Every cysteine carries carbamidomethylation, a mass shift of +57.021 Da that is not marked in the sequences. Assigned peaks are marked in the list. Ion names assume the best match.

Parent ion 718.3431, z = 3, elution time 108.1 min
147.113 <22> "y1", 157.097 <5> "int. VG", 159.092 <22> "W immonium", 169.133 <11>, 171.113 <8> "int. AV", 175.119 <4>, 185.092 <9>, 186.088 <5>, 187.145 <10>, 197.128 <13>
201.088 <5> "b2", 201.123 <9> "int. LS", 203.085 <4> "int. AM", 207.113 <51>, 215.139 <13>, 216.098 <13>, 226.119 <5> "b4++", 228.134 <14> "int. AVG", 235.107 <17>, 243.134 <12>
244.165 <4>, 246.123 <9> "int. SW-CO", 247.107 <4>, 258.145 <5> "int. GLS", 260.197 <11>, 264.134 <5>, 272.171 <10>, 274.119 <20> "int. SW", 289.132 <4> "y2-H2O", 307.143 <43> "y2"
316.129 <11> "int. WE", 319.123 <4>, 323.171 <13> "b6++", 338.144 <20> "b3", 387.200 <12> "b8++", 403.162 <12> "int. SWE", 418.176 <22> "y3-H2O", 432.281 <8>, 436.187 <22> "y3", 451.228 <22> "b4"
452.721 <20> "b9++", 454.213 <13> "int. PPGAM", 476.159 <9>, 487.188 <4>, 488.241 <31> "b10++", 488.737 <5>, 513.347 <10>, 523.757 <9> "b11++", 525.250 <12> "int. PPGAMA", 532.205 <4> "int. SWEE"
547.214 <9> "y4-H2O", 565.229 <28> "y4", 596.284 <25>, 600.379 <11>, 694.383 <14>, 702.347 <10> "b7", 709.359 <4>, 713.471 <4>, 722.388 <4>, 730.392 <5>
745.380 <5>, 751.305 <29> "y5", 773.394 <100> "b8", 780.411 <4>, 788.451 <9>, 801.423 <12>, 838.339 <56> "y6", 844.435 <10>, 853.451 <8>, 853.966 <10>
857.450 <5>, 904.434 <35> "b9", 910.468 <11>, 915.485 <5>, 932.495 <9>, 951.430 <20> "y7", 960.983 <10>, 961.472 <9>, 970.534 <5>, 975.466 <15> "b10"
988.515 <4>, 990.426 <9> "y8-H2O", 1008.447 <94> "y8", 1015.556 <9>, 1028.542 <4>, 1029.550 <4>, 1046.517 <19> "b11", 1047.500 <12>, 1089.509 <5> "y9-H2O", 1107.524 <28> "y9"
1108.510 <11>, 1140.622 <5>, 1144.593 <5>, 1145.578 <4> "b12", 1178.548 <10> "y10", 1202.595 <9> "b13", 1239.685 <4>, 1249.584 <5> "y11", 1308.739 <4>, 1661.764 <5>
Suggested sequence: EAHLPPGAMAAVGLSWEECK
Estimated probability: 65%
Close rivals: AEHLPPGAMAAVGLSWEECK, 35%
Two adjacent residues could be the other way round.
Observed mass: 2152.007 Da

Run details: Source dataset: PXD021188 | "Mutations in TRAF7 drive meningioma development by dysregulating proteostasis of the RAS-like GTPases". Taxon: Homo sapiens. Sample details: material: primary meningeal cells; extract: tryptic digest, total proteome. Proteins were cut into peptides with trypsin. The mass spectrometer was Q Exactive HF.